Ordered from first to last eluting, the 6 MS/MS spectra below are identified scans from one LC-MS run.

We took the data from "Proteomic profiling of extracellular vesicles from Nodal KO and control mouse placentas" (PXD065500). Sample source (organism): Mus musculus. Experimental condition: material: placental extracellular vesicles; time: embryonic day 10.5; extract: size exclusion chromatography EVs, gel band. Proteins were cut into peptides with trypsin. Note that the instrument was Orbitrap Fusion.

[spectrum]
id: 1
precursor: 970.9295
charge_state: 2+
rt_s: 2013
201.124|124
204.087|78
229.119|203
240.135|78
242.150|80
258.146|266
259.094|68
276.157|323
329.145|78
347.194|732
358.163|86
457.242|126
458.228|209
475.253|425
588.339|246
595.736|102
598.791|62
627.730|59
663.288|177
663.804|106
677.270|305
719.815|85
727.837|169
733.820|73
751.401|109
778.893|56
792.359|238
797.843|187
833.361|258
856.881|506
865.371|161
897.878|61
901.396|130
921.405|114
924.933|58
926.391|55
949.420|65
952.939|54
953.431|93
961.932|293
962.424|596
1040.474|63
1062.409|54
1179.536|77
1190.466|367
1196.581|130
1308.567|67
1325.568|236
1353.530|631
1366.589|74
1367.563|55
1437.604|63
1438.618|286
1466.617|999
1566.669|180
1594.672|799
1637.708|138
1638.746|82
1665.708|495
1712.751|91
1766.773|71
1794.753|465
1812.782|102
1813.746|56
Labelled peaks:
276.157,y2 +EK
347.194,y3 +A
475.253,y4 +Q
588.339,y5 +L
751.401,y6 +Y
1040.474,y8 +C[+58.0055]Q
1196.581,y9 +R
598.791,y9++
727.837,y11++ +EE
792.359,y12++ +E
1712.751,y13 +E
856.881,y13++
921.405,y14++ +E
229.119,b2 +VE
358.163,b3 +E
901.396,b7
1062.409,b8 +C[+58.0055]
1190.466,b9 +Q
595.736,b9++
1353.530,b10 +Y
677.270,b10++
1466.617,b11 +L
733.820,b11++
1594.672,b12 +Q
797.843,b12++
1665.708,b13 +A
833.361,b13++
1794.753,b14 +E
897.878,b14++
258.146,y2-H2O
457.242,y4-H2O
458.228,y4-NH3
1566.669,y12-NH3
201.124,a2
1438.618,a11
1637.708,a13
1766.773,a14
961.932,p-H2O++
962.424,p-NH3++
242.150,int LQ
259.094,int EE
329.145,int QAE
Likeliest peptide: VEEEEERC[+58.0055]QYLQAEK
Confidence in the match: 0.90
Protein match: Myosin-9 (Myh9, Q8VDD5); Species: Mus musculus

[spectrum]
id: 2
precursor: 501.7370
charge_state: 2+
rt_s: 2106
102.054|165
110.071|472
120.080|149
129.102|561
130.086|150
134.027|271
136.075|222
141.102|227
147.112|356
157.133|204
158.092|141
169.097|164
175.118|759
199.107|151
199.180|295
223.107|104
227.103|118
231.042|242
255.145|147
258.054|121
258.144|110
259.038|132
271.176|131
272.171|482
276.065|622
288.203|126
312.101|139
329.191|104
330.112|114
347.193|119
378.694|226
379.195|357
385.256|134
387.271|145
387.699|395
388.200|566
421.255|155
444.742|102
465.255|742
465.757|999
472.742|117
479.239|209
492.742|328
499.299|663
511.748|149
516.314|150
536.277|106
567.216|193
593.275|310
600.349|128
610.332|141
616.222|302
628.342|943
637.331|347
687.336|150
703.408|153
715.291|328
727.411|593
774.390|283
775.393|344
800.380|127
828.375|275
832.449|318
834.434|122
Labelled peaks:
175.118,y1 +R
272.171,y2 +P
385.256,y3 +L
499.299,y4 +N
628.342,y5 +E
727.411,y6 +V
276.065,b2 +C[+58.0055]N
158.092,y1-NH3
255.145,y2-NH3
610.332,y5-H2O
258.054,b2-H2O
259.038,b2-NH3
134.027,a1
102.054,immonium E
Likeliest peptide: C[+58.0055]NVENLPR
Confidence in the match: 0.90
Protein match: Golgi apparatus protein 1 (Glg1, Q61543); Species: Mus musculus

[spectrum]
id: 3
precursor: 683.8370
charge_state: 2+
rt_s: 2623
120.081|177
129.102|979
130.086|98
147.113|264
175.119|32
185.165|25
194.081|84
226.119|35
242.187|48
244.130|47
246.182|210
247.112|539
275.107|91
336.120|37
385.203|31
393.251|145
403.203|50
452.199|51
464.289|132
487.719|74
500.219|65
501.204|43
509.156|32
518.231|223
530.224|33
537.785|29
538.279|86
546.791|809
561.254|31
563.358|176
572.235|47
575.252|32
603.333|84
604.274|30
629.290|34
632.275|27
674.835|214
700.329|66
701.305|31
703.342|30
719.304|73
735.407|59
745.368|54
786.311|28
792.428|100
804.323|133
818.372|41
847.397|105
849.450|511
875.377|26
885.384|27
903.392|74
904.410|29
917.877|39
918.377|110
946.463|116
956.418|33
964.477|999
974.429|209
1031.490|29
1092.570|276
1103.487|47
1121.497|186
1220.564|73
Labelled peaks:
147.113,y1 +K
246.182,y2 +V
393.251,y3 +F
464.289,y4 +A
563.358,y5 +V
735.407,y7 +GD
792.428,y8 +G
849.450,y9 +G
964.477,y10 +D
1092.570,y11 +K
546.791,y11++
603.333,y12++ +L
275.107,b2 +C[+58.0055]L
403.203,b3 +K
518.231,b4 +D
575.252,b5 +G
632.275,b6 +G
804.323,b8 +GD
903.392,b9 +V
452.199,b9++
974.429,b10 +A
487.719,b10++
1121.497,b11 +F
561.254,b11++
1220.564,b12 +V
129.102,y1-H2O
130.086,y1-NH3
946.463,y10-H2O
537.785,y11-H2O++
538.279,y11-NH3++
500.219,b4-H2O
501.204,b4-NH3
786.311,b8-H2O
885.384,b9-H2O
956.418,b10-H2O
1103.487,b11-H2O
247.112,a2
604.274,a6
674.835,p-H2O++
242.187,int LK
244.130,int KD
120.081,immonium F
904.410,b9 iso1
Likeliest peptide: C[+58.0055]LKDGGGDVAFVK
Confidence in the match: 0.90

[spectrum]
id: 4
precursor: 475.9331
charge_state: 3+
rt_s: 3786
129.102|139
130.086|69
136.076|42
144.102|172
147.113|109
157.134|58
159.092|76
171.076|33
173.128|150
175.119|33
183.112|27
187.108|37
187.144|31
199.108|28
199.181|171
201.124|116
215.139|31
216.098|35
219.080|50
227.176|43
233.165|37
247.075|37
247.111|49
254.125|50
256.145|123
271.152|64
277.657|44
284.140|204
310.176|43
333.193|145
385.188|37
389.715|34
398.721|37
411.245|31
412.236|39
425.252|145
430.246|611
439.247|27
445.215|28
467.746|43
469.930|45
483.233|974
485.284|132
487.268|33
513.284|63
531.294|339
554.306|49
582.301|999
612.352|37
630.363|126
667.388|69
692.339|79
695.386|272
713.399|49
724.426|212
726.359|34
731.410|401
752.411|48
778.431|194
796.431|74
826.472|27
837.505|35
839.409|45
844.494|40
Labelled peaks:
147.113,y1 +K
333.193,y2 +W
430.246,y3 +P
531.294,y4 +T
630.363,y5 +V
731.410,y6 +T
844.494,y7 +L
271.152,b2 +NR
483.233,b4 +PD
582.301,b5 +V
695.386,b6 +L
796.431,b7 +T
398.721,b7++
129.102,y1-H2O
130.086,y1-NH3
412.236,y3-H2O
513.284,y4-H2O
612.352,y5-H2O
713.399,y6-H2O
254.125,b2-NH3
389.715,b7-H2O++
439.247,b8-H2O++
554.306,a5
667.388,a6
469.930,p-H2O+++
173.128,int TV-CO
183.112,int TV-H2O
187.144,int LT-CO
199.108,int TP
201.124,int TV
215.139,int LT
256.145,int PW-CO
284.140,int PW
385.188,int TPW
159.092,immonium W
Likeliest peptide: NRPDVLTVTPWK
Confidence in the match: 0.99
Protein match: N-acetyllactosaminide alpha-1,3-galactosyltransferase (Ggta1, P23336); Species: Mus musculus

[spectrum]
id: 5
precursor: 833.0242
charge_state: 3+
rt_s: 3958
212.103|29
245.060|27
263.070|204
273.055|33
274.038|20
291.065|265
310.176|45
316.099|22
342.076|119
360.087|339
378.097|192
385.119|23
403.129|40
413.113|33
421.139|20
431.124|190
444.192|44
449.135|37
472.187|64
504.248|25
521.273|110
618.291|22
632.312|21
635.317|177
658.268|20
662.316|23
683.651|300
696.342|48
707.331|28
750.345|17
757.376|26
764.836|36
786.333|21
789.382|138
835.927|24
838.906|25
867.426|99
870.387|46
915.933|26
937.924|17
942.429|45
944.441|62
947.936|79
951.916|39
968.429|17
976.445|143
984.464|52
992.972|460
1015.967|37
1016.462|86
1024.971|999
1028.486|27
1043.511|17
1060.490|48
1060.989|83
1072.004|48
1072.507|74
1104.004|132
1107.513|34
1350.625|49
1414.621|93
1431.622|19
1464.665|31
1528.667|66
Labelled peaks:
310.176,y2 +YK
521.273,y4 +PN
635.317,y5 +N
750.345,y6 +D
1107.513,y9 +PM[+15.9949]I
632.312,y10++ +R
696.342,y11++ +Q
789.382,y12++ +W
867.426,y14++ +GV
947.936,y15++ +C[+58.0055]
976.445,y16++ +G
1024.971,y17++ +P
1060.490,y18++ +A
707.331,y18+++
1104.004,y19++ +S
291.065,b2 +C[+58.0055]E
378.097,b3 +S
449.135,b4 +A
504.248,y4-NH3
618.291,y5-NH3
1043.511,y9-CH4SO
757.376,y12-CH4SO++
915.933,y15-CH4SO++
944.441,y16-CH4SO++
992.972,y17-CH4SO++
1015.967,y17-H2O++
1016.462,y17-NH3++
1028.486,y18-CH4SO++
1072.004,y19-CH4SO++
273.055,b2-H2O
360.087,b3-H2O
431.124,b4-H2O
263.070,a2
421.139,a4
212.103,int NP
316.099,int PGC[+58.0055]
472.187,int PGC[+58.0055]GV
658.268,int PGC[+58.0055]GVW
1060.989,y18++ iso1
1072.507,y19-CH4SO++ iso1
Likeliest peptide: C[+58.0055]ESAPGC[+58.0055]GVWQRPM[+15.9949]IDNPNYK
Confidence in the match: 0.90
Protein match: Calnexin (Canx, P35564); Species: Mus musculus

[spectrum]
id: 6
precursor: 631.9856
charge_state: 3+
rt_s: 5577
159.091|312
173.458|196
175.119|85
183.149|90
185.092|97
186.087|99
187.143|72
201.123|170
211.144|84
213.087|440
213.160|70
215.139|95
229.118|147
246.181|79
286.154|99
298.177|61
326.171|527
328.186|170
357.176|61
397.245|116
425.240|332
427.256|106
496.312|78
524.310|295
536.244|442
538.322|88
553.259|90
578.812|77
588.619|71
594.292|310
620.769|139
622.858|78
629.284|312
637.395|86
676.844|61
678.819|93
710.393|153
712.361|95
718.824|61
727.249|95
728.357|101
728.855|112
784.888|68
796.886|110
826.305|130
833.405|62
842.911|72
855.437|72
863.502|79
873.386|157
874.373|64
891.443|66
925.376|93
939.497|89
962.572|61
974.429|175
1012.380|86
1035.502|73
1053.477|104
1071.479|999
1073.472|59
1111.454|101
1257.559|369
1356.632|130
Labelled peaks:
246.181,y2 +VK
712.361,y6
873.386,y7 +C[+58.0055]
974.429,y8 +T
1071.479,y9 +P
536.244,y9++
1257.559,y10 +W
629.284,y10++
1356.632,y11 +V
678.819,y11++
728.357,y12++ +V
784.888,y13++ +I
594.292,y15+++ +PD
211.144,b2 +IP
326.171,b3 +D
538.322,b5 +IV
637.395,b6 +V
1053.477,y9-H2O
620.769,y10-NH3++
833.405,y14-H2O++
183.149,a2
298.177,a3
185.092,int PD-CO
201.123,int DI-CO
213.087,int PD
213.160,int IV
229.118,int DI
286.154,int VW
328.186,int DIV
425.240,int PDIV
427.256,int DIVV
524.310,int PDIVV
710.393,int PDIVVW
159.091,immonium W
728.855,y12++ iso1
Likeliest peptide: IPDIVVWPTC[+58.0055]HDDVVK
Confidence in the match: 0.90
Protein match: Alkyldihydroxyacetonephosphate synthase, peroxisomal (Agps, Q8C0I1); Species: Mus musculus